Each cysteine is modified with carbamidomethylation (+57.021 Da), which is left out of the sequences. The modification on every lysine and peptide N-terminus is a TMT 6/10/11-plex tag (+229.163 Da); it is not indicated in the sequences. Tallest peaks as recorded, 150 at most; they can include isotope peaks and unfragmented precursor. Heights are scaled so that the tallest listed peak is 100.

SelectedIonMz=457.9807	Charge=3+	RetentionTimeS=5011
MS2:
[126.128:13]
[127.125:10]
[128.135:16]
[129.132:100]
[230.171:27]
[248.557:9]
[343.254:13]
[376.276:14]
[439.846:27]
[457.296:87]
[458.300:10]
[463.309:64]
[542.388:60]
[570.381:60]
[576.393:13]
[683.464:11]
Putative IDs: {"LNIILISK": "confident, 99%"}
Modifications: only the fixed ones
Molecular formula: C59[13C]8H120N12[15N]2O15
Calculated mass: 1370.9267 Da
Explained intensity: 75%
Bond coverage: 6 of 7
Order not fixed by the main ion series: N2-I3
Interpreted peaks:
376.276	y1
463.309	y2
576.393	y3
343.254	b1
570.381	b3
683.464	b4
542.388	a3
230.171	intact tag
126.128	reporter
127.125	reporter
128.135	reporter
129.132	reporter

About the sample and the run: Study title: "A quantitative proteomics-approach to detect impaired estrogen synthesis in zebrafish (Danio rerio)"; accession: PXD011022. Organism of origin: Danio rerio. Tissue homogenized in urea/thiourea/CHAPS/TEAB; TCEP reduction, iodoacetamide alkylation, overnight trypsin digestion; TMT-6plex labelling and pooling; nanoLC gradient 5–95% acetonitrile, data-dependent acquisition on Q Exactive. Experimental condition: material: testis; time: 21 days exposure. Protein digestion was performed with trypsin. Instrument = Q Exactive.